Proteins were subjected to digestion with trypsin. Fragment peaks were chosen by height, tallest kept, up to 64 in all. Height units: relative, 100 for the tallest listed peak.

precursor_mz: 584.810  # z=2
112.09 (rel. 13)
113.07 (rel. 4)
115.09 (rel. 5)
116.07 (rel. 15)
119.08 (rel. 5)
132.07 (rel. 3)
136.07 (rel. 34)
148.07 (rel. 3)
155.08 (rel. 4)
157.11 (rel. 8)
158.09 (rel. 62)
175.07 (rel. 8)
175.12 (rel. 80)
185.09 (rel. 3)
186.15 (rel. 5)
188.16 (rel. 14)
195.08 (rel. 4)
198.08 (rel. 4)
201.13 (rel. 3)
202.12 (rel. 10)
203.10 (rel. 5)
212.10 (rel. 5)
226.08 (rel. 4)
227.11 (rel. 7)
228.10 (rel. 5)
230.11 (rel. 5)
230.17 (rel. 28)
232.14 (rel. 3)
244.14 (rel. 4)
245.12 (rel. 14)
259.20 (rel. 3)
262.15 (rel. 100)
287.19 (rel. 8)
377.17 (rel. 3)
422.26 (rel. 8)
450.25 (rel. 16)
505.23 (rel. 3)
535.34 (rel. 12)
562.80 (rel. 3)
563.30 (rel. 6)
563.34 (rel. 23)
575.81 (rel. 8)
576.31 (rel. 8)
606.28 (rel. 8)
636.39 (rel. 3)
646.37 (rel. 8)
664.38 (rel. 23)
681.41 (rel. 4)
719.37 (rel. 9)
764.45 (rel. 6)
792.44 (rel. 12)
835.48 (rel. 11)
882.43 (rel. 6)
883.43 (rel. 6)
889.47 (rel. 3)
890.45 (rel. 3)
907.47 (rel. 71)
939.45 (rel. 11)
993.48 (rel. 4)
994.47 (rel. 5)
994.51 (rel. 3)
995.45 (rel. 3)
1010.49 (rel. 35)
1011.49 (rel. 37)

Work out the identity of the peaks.
mz,ion
262.15,y2
175.12,y1
907.47,b6
158.09,y1-17
136.07,imm. Y
230.17,intact tag
664.38,b4
563.34,b3
450.25,b2
245.12,y2-17
112.09,imm. R-17
535.34,a3
792.44,b5
202.12,TQ-28 internal
719.37,y6
422.26,a2
606.28,y5
646.37,b4-18
157.11,y1-18
575.81,parent-18^2
576.31,parent-18^2 13C
287.19,b1
883.43,y7 13C
764.45,a5
882.43,y7
212.10,TQ-18 internal
230.11,TQ internal
244.14,y2-18
377.17,y3
259.20,a1
505.23,y4
889.47,b6-18
994.51,b7
636.39,a4
890.45,b6-17

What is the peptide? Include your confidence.
[+229.1629]-GYLTQDSR
Conf.: high, 99%

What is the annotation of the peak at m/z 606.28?
The m/z 606.28 peak is y5, meaning the last 5 residues (TQDSR), charge 1+.

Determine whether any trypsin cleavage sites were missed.
Zero missed sites.